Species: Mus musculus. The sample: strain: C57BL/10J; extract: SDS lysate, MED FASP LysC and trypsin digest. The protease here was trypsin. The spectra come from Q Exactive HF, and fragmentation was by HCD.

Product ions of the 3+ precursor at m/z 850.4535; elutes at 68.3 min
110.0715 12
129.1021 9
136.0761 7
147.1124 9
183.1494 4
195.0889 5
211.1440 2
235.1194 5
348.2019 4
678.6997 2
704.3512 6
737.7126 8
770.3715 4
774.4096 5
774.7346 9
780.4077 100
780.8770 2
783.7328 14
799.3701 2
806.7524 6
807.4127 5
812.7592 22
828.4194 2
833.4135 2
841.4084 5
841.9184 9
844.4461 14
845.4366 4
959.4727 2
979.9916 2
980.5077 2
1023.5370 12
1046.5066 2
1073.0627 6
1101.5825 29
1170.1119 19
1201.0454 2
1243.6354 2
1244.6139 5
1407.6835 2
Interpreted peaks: 147.1124 = y1, 1023.5370 = y19^2, 1073.0627 = y20^2, 1101.5825 = y21^2, 1170.1119 = y22^2, 780.4077 = y22^3, 812.7592 = y23^3, 211.1440 = b2, 348.2019 = b3, 129.1021 = y1-H2O, 183.1494 = a2, 844.4461 = p-H2O^3, 110.0715 = H immonium
ID: IPHGVSGVQDRMSVVWERGVVGGK
Match probability: 60%
Could also be: another sequence or form, probability 40%
Neutral mass: 2548.339 Da